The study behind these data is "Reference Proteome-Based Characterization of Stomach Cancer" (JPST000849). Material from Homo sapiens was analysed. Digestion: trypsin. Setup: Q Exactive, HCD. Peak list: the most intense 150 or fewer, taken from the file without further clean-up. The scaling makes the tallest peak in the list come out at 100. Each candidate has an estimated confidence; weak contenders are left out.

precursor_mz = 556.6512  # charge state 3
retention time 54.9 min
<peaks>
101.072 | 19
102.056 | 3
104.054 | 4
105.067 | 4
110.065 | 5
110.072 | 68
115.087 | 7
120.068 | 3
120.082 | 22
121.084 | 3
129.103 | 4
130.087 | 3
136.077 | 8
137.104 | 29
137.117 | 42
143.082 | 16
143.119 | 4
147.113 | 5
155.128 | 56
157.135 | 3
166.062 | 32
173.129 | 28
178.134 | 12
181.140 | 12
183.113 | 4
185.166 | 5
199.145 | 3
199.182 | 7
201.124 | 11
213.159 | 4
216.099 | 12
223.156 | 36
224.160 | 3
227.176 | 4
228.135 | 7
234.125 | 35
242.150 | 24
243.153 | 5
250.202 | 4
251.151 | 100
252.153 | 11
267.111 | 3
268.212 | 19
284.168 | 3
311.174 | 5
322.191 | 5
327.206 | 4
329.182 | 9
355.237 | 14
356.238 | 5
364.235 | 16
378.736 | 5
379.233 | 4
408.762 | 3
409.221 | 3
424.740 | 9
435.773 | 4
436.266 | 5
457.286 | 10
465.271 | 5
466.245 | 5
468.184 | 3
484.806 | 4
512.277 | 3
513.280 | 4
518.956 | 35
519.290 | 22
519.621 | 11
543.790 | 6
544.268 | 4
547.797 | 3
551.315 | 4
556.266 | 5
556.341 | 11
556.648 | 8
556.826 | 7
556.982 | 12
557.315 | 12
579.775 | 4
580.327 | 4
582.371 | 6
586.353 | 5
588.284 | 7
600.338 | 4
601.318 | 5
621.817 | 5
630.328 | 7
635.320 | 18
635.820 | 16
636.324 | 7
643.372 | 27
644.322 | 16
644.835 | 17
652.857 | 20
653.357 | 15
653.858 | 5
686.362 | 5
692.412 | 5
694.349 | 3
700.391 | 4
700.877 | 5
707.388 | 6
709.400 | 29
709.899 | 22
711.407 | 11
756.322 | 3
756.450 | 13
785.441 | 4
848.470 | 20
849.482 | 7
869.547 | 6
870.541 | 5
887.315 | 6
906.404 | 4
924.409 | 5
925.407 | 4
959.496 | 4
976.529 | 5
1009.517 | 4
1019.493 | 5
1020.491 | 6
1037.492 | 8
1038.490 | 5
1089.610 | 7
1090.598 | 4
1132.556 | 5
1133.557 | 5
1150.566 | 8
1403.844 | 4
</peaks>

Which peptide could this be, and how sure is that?
1. LHISQLQHENSILK[Label:13C(6)15N(2)] (confidence 0.99)

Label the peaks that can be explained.
101.072 is Imm-Q, 102.056 is Imm-E, 110.072 is Imm-H, 137.117 is y1-H2O, 155.128 is y1, 173.129 is int IS-CO, 183.113 is int IS-H2O, 199.182 is int IL-CO, 201.124 is int IS, 216.099 is int SQ, 223.156 is a2, 224.160 is a2 13C, 227.176 is int IL, 242.150 is int QL, 243.153 is int QL 13C, 250.202 is y2-H2O, 251.151 is b2, 252.153 is b2 13C, 267.111 is int HE, 268.212 is y2, 311.174 is int ISQ-H2O, 329.182 is int ISQ, 364.235 is b3, 424.740 is y7^2, 466.245 is int HISQ, 468.184 is int HENS, 518.956 is y13^3, 519.290 is y13^3 13C, 519.621 is y13^3 13C2, 543.790 is b9^2, 556.648 is prec^3, 556.982 is prec^3 13C, 557.315 is prec^3 13C2, 582.371 is y5, 600.338 is y10-H2O^2, 635.320 is b11-H2O^2, 635.820 is b11-H2O^2 13C, 636.324 is b11-H2O^2 13C2, 644.322 is b11^2, 652.857 is y11^2, 653.357 is y11^2 13C, 653.858 is y11^2 13C2, 692.412 is b6, 700.391 is y12-H2O^2, 700.877 is b12^2, 709.400 is y12^2, 709.899 is y12^2 13C, 711.407 is y6, 848.470 is y7, 959.496 is y8-NH3, 976.529 is y8, 1089.610 is y9